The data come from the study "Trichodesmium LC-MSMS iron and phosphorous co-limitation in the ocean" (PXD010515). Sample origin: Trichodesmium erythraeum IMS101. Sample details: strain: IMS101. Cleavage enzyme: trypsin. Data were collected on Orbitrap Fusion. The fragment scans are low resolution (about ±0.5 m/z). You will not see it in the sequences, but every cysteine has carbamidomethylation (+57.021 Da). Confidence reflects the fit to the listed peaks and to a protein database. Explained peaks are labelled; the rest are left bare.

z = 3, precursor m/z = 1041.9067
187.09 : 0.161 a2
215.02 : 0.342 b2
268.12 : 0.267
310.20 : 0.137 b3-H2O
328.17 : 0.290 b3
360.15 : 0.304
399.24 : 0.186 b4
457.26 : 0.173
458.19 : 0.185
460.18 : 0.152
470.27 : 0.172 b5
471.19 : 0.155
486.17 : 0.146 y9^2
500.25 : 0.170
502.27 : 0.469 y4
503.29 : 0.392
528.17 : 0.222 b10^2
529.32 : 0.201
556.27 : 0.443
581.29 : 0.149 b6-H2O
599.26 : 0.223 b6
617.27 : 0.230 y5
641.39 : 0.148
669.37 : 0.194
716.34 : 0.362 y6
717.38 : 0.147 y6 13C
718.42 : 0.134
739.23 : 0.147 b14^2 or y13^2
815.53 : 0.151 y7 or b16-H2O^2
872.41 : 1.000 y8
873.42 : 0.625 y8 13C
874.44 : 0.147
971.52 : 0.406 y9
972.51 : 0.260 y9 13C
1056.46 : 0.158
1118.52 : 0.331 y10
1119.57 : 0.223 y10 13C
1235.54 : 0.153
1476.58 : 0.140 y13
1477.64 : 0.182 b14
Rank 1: DVLAAEPLVM(ox)VLPIGIENDFVGVVDLLTR
Confidence: secure
Matched intensity: 67% | Bonds covered: 14 of 28 | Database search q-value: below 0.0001 | Protein's organism: Trichodesmium erythraeum | Observed mass: 3122.698 Da